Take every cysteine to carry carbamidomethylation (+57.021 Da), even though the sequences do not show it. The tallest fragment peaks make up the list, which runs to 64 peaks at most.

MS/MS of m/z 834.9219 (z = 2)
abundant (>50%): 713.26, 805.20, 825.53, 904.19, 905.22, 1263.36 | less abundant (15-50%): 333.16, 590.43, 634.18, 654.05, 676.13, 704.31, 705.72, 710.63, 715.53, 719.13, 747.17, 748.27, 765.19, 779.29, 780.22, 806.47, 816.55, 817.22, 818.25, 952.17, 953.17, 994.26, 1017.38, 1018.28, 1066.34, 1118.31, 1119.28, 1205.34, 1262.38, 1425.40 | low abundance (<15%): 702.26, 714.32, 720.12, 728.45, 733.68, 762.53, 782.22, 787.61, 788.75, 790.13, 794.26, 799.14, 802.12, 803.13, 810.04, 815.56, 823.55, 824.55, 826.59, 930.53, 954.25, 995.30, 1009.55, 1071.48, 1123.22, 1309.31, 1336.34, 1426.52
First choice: SGVYGSTLVEEDVSVK
Match confidence: almost certain, 99%
PTMs: none | Elemental formula: C72H117N17O28 | Calculated monoisotopic mass: 1667.8254 Da | Precursor error: +2.3 ppm | Intensity explained: 44% | Bond coverage: 9 of 15 | Stretches of unproven order: S1-V3, E11-V13, S14-K16
Matched peaks:
- 904.19: y8
- 825.53: p-H2O(2+)
- 805.20: y7
- 713.26: y13(2+)
- 905.22: y8 M+1
- 1262.38: y12
- 1017.38: y9
- 747.17: b8-H2O
- 704.31: y13-H2O(2+)
- 1118.31: y10
- 1018.28: y9 M+1
- 1205.34: y11
- 676.13: y6
- 1119.28: y10 M+1
- 1425.40: y13
- 765.19: b8
- 1336.34: b13
- 1426.52: y13 M+1

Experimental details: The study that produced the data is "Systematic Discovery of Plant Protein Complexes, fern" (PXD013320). The sample comes from Ceratopteris richardii. Conditions of this sample: run type: fraction series; material: frond extract; extract: native extract, size exclusion chromatography. Proteins were subjected to digestion with trypsin. Instrument of acquisition: Orbitrap Fusion. Expect fragment mass errors of up to 0.5 m/z.